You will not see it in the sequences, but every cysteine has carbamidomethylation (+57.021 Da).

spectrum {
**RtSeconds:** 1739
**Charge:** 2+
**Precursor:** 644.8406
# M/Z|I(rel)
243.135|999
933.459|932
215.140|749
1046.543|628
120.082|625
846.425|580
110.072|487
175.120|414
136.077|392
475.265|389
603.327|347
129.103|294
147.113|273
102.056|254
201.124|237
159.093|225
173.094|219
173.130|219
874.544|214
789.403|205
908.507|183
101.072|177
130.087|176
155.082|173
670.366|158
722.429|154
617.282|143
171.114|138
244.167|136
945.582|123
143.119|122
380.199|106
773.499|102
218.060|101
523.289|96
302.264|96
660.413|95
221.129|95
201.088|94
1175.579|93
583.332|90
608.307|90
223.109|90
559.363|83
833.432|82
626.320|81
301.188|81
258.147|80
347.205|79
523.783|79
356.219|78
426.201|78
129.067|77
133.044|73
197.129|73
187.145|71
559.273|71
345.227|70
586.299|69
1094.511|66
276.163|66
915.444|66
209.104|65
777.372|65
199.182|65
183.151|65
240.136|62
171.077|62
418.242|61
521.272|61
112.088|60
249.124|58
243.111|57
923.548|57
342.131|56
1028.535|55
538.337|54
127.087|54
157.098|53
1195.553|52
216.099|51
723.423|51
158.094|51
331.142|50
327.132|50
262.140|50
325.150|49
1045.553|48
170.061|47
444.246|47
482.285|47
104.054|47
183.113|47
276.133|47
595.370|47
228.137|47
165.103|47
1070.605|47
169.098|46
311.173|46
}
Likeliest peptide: LELSGWQGAATR
Estimated confidence: 99%
Close rivals: none in contention
Mods: none
Chemical formula: C56H89N17O18
Explained intensity: 51%
Bonds covered: 10 of 11
Organism: Equus caballus
Order taken from the database: A10-T11
Fragment ions:
101.072 → immonium Q
102.056 → immonium E
112.088 → immonium R-NH3
129.067 → GA internal
155.082 → AT-H2O internal
158.094 → y1-NH3
159.093 → immonium W
173.094 → AT internal
173.130 → LS-CO internal
175.120 → y1
183.113 → LS-H2O internal
201.124 → LS internal
215.140 → a2
240.136 → LSG-H2O internal
243.135 → b2
258.147 → LSG internal
331.142 → SGW internal
347.205 → y3
356.219 → b3
418.242 → y4
475.265 → y5
586.299 → y6-NH3
603.327 → y6
789.403 → y7
846.425 → y8
915.444 → y9-H2O
933.459 → y9
1028.535 → y10-H2O
1046.543 → y10
1175.579 → y11
Looks chimeric with: GCFSQLLHGIR (2+), giving b2 218.060, y3 345.227, y4 482.285, y5 595.370, y8 923.548

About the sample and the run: Sample: Equus caballus. Experimental condition: material: airway mucus from bronchoalveolar lavage fluid; extract: Alcian Blue precipitated mucus pellet, FASP tryptic digest. The digest was prepared with trypsin. Peptides were fragmented with HCD and the spectra were recorded on Q Exactive HF.